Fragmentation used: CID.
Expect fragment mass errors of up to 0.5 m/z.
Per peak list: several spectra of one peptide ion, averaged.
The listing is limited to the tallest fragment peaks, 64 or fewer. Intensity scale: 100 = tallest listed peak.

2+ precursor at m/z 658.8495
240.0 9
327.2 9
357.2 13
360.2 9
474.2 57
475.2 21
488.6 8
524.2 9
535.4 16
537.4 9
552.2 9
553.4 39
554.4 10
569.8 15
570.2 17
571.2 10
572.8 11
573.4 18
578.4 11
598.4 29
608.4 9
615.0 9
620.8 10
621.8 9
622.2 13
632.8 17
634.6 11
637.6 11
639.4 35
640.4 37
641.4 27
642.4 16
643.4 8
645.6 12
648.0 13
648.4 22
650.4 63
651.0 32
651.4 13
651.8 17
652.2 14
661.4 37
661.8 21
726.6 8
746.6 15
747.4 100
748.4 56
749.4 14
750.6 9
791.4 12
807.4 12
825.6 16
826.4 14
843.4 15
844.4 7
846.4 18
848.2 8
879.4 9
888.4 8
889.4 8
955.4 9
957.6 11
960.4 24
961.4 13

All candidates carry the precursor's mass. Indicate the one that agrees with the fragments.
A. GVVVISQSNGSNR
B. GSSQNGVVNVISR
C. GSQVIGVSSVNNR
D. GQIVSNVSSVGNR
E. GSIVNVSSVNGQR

Answer: E, GSIVNVSSVNGQR. The b and y ion matches total 1 for A, 4 for B, 1 for C, 0 for D and 10 for E.

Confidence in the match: almost certain
Fragment matches: {"y3": 360.2, "y4": 474.2, "y5": 573.4, "y7": 747.4, "y8": 846.4, "y9": 960.4, "b4": 357.2, "b6": 570.2, "b9": 843.4, "b3-H2O": 240.0, "b7-H2O": 639.4, "y4+i": 475.2, "y7+i": 748.4, "b9+i": 844.4, "y9+i": 961.4}